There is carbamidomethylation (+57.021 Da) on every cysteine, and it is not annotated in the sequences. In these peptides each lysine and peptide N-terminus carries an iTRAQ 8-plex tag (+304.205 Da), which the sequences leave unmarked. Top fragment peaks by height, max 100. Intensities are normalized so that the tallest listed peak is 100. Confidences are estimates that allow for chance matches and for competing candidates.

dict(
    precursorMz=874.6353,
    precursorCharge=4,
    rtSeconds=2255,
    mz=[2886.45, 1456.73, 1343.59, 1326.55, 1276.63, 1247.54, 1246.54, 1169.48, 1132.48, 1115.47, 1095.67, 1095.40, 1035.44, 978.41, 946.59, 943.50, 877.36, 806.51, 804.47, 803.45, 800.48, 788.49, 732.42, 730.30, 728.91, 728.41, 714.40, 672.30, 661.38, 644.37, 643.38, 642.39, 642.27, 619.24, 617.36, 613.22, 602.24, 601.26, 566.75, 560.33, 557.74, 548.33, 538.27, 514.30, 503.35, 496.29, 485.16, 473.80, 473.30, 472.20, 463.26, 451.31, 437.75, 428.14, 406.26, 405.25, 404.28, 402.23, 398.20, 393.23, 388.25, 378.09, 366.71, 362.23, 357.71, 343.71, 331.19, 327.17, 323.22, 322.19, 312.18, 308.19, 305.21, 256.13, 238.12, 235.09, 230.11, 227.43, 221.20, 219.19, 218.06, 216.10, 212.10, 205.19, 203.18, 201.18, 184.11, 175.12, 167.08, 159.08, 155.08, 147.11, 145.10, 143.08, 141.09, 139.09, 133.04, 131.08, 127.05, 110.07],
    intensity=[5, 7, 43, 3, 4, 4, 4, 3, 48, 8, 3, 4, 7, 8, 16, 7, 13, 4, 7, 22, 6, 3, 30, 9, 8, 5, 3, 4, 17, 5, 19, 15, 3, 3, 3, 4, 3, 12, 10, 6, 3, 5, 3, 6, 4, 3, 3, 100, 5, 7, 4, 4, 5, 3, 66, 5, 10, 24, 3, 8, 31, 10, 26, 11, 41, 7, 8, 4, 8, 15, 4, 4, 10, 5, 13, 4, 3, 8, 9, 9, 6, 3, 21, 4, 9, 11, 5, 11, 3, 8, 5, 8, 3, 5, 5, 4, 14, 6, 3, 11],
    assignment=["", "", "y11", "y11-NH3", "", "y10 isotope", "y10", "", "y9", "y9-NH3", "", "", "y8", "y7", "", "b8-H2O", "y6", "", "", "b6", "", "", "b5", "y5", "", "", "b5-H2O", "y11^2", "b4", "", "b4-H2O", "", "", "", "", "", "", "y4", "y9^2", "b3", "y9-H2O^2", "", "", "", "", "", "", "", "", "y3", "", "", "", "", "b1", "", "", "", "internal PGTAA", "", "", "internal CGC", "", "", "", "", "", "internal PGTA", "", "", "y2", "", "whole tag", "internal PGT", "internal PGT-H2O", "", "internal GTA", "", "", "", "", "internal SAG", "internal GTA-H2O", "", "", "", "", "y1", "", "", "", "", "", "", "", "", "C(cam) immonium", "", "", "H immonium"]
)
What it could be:
  TPGTAAASAGGTGDDGACGCLPNPGTFEECHR [99%]
Elemental formula: C134[13C]7H219N44[15N]O53S3
Backbone bonds with an ion: 16 of 31

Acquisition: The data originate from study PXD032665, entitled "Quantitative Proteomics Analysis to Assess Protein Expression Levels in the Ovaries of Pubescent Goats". Derived from Capra hircus. Conditions of this sample: strain: Anhui white goat; material: ovary; itraq mix: prepubertal and pubertal ovaries. The protein sample was treated with trypsin for digestion. Instrument | Q Exactive HF.